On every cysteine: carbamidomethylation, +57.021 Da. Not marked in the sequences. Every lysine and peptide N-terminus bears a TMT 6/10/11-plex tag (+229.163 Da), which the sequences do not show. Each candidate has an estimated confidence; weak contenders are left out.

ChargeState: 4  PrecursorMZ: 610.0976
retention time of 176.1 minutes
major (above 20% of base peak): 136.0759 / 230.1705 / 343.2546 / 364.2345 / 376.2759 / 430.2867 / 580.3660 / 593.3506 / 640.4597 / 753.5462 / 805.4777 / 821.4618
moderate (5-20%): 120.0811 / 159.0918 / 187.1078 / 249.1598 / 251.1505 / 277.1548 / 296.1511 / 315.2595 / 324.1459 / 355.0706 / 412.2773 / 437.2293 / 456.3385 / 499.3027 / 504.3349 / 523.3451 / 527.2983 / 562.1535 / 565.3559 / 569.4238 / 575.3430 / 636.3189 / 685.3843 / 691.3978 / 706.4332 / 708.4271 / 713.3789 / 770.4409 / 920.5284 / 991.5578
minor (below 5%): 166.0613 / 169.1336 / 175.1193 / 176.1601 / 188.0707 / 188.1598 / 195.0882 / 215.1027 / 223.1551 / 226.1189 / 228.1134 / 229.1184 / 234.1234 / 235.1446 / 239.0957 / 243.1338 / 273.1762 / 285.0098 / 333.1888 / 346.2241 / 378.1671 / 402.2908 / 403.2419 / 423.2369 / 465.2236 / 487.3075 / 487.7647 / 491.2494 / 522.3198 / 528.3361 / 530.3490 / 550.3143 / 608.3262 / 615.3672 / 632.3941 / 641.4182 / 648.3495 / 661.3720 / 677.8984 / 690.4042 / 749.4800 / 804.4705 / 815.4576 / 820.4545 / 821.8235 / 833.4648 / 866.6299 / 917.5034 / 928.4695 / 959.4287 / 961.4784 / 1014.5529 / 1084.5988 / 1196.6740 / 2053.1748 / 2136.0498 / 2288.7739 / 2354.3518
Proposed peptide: LSYLDVYLIHWPQGFK 99%
PTMs: only the fixed ones
Chemical formula: C114[13C]8H179N23[15N]2O27
Theoretical neutral mass: 2436.3611 Da
Matched intensity: 76%
Order not shown by the fragments: I9-H10
Peak annotations:
821.4618	b5
805.4777	y5
593.3506	b3
376.2759	y1
430.2867	b2
136.0759	Imm-Y
230.1705	intact tag
580.3660	y3
343.2546	b1
364.2345	internal-LIH
324.1459	internal-HW
251.1505	internal-IH
565.3559	a3
120.0811	Imm-F
296.1511	internal-HW-CO
706.4332	b4
920.5284	b6
991.5578	y6
437.2293	internal-IHW
315.2595	a1
523.3451	y2
575.3430	b3-H2O
708.4271	y4
527.2983	internal-YLIH
249.1598	internal-YL-CO
691.3978	y4-NH3
187.1078	internal-DV-CO
277.1548	internal-YL
159.0918	Imm-W
412.2773	b2-H2O
1196.6740	b8
229.1184	internal-LD
226.1189	internal-PQ
403.2419	y5++
215.1027	internal-DV
491.2494	internal-YLDV
378.1671	internal-DVY
223.1551	internal-IH-CO
402.2908	a2
550.3143	internal-LIHW
677.8984	y9++
487.7647	y6-NH3++
Probably mixed in: LLIALLESNQQK (3+), giving b2 456.3385, y2 504.3349, b3 569.4238, y3 632.3941, b4 640.4597, b5 753.5462, y5 833.4648, b6 866.6299

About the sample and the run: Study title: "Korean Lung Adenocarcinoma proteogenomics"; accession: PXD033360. Derived from Homo sapiens. Peptides were generated by digestion with trypsin. For these measurements the instrument was Q Exactive and fragmentation was done by HCD.